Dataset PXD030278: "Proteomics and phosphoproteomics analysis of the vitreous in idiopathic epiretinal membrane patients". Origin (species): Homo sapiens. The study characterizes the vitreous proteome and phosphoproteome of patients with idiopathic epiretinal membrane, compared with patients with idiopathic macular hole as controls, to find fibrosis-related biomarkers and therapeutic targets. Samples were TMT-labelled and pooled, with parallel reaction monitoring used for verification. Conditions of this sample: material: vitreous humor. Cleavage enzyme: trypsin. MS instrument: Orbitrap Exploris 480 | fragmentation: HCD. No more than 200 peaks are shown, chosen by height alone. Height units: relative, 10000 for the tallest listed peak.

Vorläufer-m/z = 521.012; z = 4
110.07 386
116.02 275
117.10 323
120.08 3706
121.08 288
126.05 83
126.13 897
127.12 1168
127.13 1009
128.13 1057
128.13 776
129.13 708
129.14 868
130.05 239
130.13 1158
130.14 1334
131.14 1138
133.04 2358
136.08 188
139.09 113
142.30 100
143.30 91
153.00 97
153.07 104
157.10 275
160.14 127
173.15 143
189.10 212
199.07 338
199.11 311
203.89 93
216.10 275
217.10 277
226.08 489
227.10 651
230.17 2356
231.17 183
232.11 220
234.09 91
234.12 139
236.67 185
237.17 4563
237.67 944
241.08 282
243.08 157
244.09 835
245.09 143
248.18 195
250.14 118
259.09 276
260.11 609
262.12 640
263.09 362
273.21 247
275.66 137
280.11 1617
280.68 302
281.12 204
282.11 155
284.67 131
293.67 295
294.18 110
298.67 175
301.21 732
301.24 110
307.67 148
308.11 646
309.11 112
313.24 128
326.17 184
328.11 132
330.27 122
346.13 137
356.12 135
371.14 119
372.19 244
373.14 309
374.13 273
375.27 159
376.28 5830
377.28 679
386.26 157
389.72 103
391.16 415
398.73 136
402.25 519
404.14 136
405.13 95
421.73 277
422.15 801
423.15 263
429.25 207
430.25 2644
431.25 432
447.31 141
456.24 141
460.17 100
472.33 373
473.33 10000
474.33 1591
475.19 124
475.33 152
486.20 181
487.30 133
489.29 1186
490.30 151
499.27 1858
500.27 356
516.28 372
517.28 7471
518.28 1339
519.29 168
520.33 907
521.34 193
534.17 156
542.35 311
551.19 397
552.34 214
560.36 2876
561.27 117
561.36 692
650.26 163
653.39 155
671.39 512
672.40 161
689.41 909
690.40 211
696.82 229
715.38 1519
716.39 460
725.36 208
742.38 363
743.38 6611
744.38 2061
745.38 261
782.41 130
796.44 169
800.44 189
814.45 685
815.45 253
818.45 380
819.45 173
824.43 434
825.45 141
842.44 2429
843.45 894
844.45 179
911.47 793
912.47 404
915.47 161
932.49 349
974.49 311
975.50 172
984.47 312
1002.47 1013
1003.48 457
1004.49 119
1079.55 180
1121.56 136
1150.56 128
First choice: [TMT6plex]-AESPEVC[Carbamidomethyl]FNEESPK[TMT6plex]
Confidence: almost certain, 99%
Molecular formula: C84[13C]8H143N19[15N]2O31S | Intensity explained: 85% | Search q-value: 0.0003 | Protein's organism: Homo sapiens | Residues whose order the peaks leave open: P4-E5
Peak assignments: [(473.33, "y2"), (517.28, "b3"), (743.38, "b5"), (376.28, "y1"), (237.17, "y2^2+"), (120.08, "imm. F"), (560.36, "y3"), (430.25, "b2"), (842.44, "b6"), (133.04, "imm. C(cam)"), (230.17, "tag ion"), (744.38, "b5 iso1"), (499.27, "b3-H2O"), (280.11, "int C[Carbamidomethyl]F-CO"), (474.33, "y2 iso1"), (715.38, "a5"), (518.28, "b3 iso1"), (130.14, "reporter ion"), (489.29, "a3"), (127.12, "reporter ion"), (130.13, "reporter ion"), (131.14, "reporter ion"), (128.13, "reporter ion"), (1002.47, "b7"), (127.13, "reporter ion"), (237.67, "y2^2+ iso1"), (689.41, "y4"), (126.13, "reporter ion"), (843.45, "b6 iso1"), (129.14, "reporter ion"), (244.09, "int NE"), (422.15, "int C[Carbamidomethyl]FN"), (128.13, "reporter ion"), (301.21, "b1"), (129.13, "reporter ion"), (561.36, "y3 iso1"), (814.45, "a6"), (377.28, "y1 iso1"), (227.10, "int PE"), (308.11, "int C[Carbamidomethyl]F"), (262.12, "int FN"), (260.11, "int VC[Carbamidomethyl]"), (402.25, "a2"), (671.39, "y4-H2O"), (226.08, "int NE-H2O"), (716.39, "a5 iso1"), (1003.48, "b7 iso1"), (824.43, "b6-H2O"), (431.25, "b2 iso1"), (391.16, "int FNE"), (551.19, "int C[Carbamidomethyl]FNE"), (818.45, "y5"), (500.27, "b3-H2O iso1"), (932.49, "y6"), (542.35, "y3-H2O"), (199.11, "int PE-CO"), (280.68, "y3^2+"), (121.08, "imm. F iso1"), (241.08, "int EE-H2O"), (259.09, "int EE"), (216.10, "int NE-CO"), (745.38, "b5 iso2"), (815.45, "a6 iso1"), (273.21, "a1"), (232.11, "int VC[Carbamidomethyl]-CO"), (690.40, "y4 iso1"), (725.36, "b5-H2O"), (281.12, "int C[Carbamidomethyl]F-CO iso1"), (800.44, "y5-H2O"), (326.17, "int PEV"), (231.17, "tag ion iso1"), (486.20, "int PEVC[Carbamidomethyl]"), (1079.55, "y7"), (844.45, "b6 iso2"), (819.45, "y5 iso1"), (519.29, "b3 iso2"), (672.40, "y4-H2O iso1"), (475.33, "y2 iso2"), (245.09, "int NE iso1"), (234.12, "int FN-CO"), (460.17, "int NEES")]